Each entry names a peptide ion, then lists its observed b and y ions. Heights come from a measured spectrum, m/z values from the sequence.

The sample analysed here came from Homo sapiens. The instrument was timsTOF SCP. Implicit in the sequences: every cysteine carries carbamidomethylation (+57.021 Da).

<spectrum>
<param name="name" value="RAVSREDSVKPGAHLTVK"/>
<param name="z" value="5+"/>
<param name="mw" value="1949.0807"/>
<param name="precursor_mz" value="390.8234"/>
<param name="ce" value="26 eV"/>
<mz>285.6772 299.1896 327.2139 334.7081 347.2289 350.1985 363.2189 407.7119 411.7452 414.2459 451.2279 460.3130 500.7621 525.3269 564.8096 570.3470 597.3719 641.8467 668.4090 677.3653 725.4305 814.4166 822.4832 1000.5170</mz>
<ab>11 15 14 15 28 20 24 100 29 11 58 24 15 6 24 10 26 14 9 17 16 10 11 10</ab>
<label>"b5^2" "y5^2" "b3" "y6^2" "y3" "b6^2" "y7^2" "b7^2" "y8^2" "b4" "b8^2" "y4" "b9^2" "y10^2" "b10^2" "b5" "y5" "b12^2" "y6" "b13^2" "y7" "b7" "y8" "b9"</label>
</spectrum>

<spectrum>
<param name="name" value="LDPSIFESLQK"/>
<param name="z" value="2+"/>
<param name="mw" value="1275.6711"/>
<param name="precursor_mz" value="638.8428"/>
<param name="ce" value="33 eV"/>
<mz>388.2554 413.2031 475.2875 526.2871 604.3301 673.3555 751.3985 864.4825 889.4302 951.5146 1048.5674 1130.5729 1163.5942</mz>
<ab>62 44 44 51 29 34 100 80 49 68 46 5 38</ab>
<label>"y3" "b4" "y4" "b5" "y5" "b6" "y6" "y7" "b8" "y8" "y9" "b10" "y10"</label>
</spectrum>

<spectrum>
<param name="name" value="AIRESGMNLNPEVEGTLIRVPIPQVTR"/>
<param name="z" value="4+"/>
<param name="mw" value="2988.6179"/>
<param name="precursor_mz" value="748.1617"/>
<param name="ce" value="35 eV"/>
<mz>300.6768 430.2082 470.2722 486.7502 533.3300 543.7717 589.8721 592.2980 600.3464 614.3256 646.4141 696.9379 725.4487 745.3661 789.9700 810.4832 839.5042 859.4091 904.0255 952.5518 972.4931 1009.5733 1086.5360 1312.6315</mz>
<ab>67 100 29 94 71 71 60 45 40 46 51 50 62 25 50 12 44 49 47 93 19 52 25 35</ab>
<label>"y5^2" "b8^2" "b4" "b9^2" "y9^2" "b10^2" "y10^2" "b11^2" "y5" "b6" "y11^2" "y12^2" "y13^2" "b7" "y14^2" "y7" "y15^2" "b8" "y16^2" "y17^2" "b9" "y18^2" "b10" "b12"</label>
</spectrum>

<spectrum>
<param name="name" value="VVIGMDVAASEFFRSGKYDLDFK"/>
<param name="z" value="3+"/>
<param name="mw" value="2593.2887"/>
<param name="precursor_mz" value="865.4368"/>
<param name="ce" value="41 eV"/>
<mz>312.2282 369.2496 500.2901 522.2922 615.3171 637.3192 714.3855 761.8881 800.3825 869.9254 905.4440 940.9625 1048.0101 1072.5343 1113.5304 1142.0411 1198.5833</mz>
<ab>64 74 100 40 39 69 55 82 80 97 63 66 64 36 52 38 56</ab>
<label>"b3" "b4" "b5" "y4" "b6" "y5" "b7" "y12^2" "y6" "y14^2" "y15^2" "y16^2" "y18^2" "b11" "y19^2" "y20^2" "y21^2"</label>
</spectrum>

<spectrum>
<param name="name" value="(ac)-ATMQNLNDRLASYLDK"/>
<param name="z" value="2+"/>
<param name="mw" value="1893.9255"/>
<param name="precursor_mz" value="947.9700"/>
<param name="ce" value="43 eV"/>
<mz>375.2238 538.2872 625.3192 696.3563 930.3986 965.5414 1307.6954 1357.6528</mz>
<ab>100 73 79 94 96 84 57 83</ab>
<label>"y3" "y4" "y5" "y6" "b8" "y8" "y11" "b12"</label>
</spectrum>

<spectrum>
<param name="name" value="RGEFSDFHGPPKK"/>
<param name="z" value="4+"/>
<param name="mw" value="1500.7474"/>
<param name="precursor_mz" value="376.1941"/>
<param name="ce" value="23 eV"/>
<mz>332.2005 343.1725 463.2481 490.2408 526.3348 577.2729 580.2984 663.3937 925.4890</mz>
<ab>100 71 67 64 76 60 98 37 81</ab>
<label>"y6^2" "b3" "y8^2" "b4" "y5" "b5" "y10^2" "y6" "y8"</label>
</spectrum>

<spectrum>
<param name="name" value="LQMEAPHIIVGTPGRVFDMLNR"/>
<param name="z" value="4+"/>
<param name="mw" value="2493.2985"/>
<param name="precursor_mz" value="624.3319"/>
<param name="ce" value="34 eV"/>
<mz>289.1619 404.1945 533.2864 602.8164 653.3403 670.3229 681.8510 731.3852 787.9272 844.4692 894.4502 920.4658 961.5251 1061.5649</mz>
<ab>53 61 84 63 63 37 65 42 100 49 19 20 35 51</ab>
<label>"y2" "b7^2" "y4" "y10^2" "y11^2" "b6" "y12^2" "y13^2" "y14^2" "y15^2" "y7" "b8" "y17^2" "y19^2"</label>
</spectrum>

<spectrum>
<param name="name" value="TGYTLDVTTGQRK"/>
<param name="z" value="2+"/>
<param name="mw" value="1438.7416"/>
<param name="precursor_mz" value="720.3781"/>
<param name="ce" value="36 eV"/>
<mz>303.2139 322.1397 423.1874 431.2725 488.2939 536.2715 589.3416 651.2985 690.3893 750.3668 789.4577 851.4146 904.4847 1017.5687 1118.6165 1281.6797 1338.7012</mz>
<ab>18 33 68 16 27 38 22 34 100 43 95 17 65 29 11 9 10</ab>
<label>"y2" "b3" "b4" "y3" "y4" "b5" "y5" "b6" "y6" "b7" "y7" "b8" "y8" "y9" "y10" "y11" "y12"</label>
</spectrum>

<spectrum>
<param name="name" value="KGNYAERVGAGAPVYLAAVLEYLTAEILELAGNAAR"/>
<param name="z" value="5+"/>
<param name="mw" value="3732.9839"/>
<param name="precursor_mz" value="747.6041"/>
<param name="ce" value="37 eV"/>
<mz>488.2540 559.2947 587.8018 672.3787 685.8624 767.3940 823.9361 914.5054</mz>
<ab>74 95 65 52 100 94 95 39</ab>
<label>"b9^2" "y6" "b12^2" "y7" "b14^2" "b15^2" "b16^2" "y9"</label>
</spectrum>

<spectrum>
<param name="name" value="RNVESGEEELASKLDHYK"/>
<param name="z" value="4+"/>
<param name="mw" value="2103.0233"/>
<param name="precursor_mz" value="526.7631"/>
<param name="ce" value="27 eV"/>
<mz>310.1761 370.2197 386.6828 445.7402 447.2350 481.2587 499.2623 515.7255 537.8007 562.2620 586.2944 602.3220 643.3158 666.8433 675.3461 731.3646 759.8754 772.3584 803.3914 803.4410 890.4730 901.4010 961.5101</mz>
<ab>38 90 42 61 35 68 83 85 76 59 35 71 60 100 70 58 85 14 52 26 47 58 33</ab>
<label>"y2" "b3" "b7^2" "y7^2" "y3" "y8^2" "b4" "b9^2" "y9^2" "y4" "b5" "y10^2" "b6" "y11^2" "y5" "y12^2" "y13^2" "b7" "y14^2" "y6" "y7" "b8" "y8"</label>
</spectrum>

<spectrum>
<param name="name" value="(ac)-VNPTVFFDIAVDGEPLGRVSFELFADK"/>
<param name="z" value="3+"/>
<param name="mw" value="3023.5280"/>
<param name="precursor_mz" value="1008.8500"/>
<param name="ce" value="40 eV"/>
<mz>256.1292 454.2296 480.2453 553.2980 593.3293 700.3665 739.9037 962.4618 975.5020 1236.6259</mz>
<ab>73 46 56 81 43 40 90 31 87 100</ab>
<label>"b2" "b4" "y4" "b5" "y5" "b6" "y13^2" "b8" "y18^2" "y22^2"</label>
</spectrum>

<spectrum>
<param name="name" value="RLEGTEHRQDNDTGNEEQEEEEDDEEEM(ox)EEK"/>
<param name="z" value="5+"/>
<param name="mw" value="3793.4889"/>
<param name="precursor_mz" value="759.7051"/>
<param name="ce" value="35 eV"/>
<mz>341.1416 405.1980 552.2334 611.7998 681.2760 686.3468 714.2538 726.3347 776.8586 778.7751 805.3693 810.3186 862.3907 926.9120 939.3611 991.4333 1054.3881 1427.5002</mz>
<ab>90 73 60 100 46 37 52 58 40 5 45 51 52 40 49 45 41 37</ab>
<label>"y5^2" "y3" "y4" "b10^2" "y5" "b6" "y11^2" "b12^2" "b13^2" "y12^2" "b14^2" "y6" "b15^2" "b16^2" "y7" "b17^2" "y8" "y11"</label>
</spectrum>

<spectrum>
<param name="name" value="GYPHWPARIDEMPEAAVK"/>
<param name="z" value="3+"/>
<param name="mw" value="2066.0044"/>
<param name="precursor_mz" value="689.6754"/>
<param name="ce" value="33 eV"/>
<mz>246.1812 317.2183 318.1448 388.2554 455.2037 551.7761 597.2961 614.3508 641.2831 713.8716 727.3377 745.3913 806.9113 840.3854 875.4407 875.9039 911.4225 923.9670</mz>
<ab>6 53 34 50 40 65 86 46 100 88 45 27 75 69 42 72 53 76</ab>
<label>"y2" "y3" "b3" "y4" "b4" "y10^2" "b10^2" "y6" "b5" "y13^2" "b12^2" "y7" "y14^2" "b14^2" "y15^2" "b15^2" "b16^2" "y16^2"</label>
</spectrum>